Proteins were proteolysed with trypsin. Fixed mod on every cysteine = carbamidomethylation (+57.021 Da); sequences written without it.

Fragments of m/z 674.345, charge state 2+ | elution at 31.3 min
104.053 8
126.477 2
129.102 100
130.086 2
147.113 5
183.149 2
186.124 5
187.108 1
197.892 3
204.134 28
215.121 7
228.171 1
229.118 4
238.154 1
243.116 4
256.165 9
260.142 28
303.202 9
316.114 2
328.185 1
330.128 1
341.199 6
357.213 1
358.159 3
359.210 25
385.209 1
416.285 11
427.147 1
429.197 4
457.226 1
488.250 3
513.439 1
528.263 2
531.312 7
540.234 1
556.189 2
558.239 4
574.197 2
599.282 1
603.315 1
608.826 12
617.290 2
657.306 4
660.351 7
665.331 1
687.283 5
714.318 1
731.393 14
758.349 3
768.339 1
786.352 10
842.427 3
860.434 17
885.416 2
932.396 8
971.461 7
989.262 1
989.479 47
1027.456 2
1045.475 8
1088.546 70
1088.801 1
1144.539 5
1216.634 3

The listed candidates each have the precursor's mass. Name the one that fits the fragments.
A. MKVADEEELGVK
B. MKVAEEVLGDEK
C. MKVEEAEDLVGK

C, which is MKVEEAEDLVGK. b and y ions matched in the spectrum: 11 for A, 8 for B and 19 for C.

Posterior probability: 99%
Fragment ions: 104.053 -> Imm-M; 129.102 -> y1-18; 130.086 -> y1-17; 147.113 -> y1; 186.124 -> y2-18; 187.108 -> y2-17; 204.134 -> y2; 228.171 -> internal-KV; 229.118 -> internal-VE; 243.116 -> b2-17; 260.142 -> b2; 303.202 -> y3; 316.114 -> internal-AED; 328.185 -> internal-DLV; 330.128 -> internal-EEA; 341.199 -> b3-18; 357.213 -> internal-KVE; 358.159 -> internal-VEE; 359.210 -> b3; 385.209 -> internal-DLVG; 416.285 -> y4; 429.197 -> internal-VEEA; 457.226 -> internal-EDLV; 488.250 -> b4; 531.312 -> y5; 599.282 -> b5-18; 608.826 -> y11^2; 617.290 -> b5; 660.351 -> y6; 665.331 -> precursor-18^2; 731.393 -> y7; 842.427 -> y8-18; 860.434 -> y8; 932.396 -> b8; 971.461 -> y9-18; 989.479 -> y9; 1045.475 -> b9; 1088.546 -> y10; 1144.539 -> b10; 1216.634 -> y11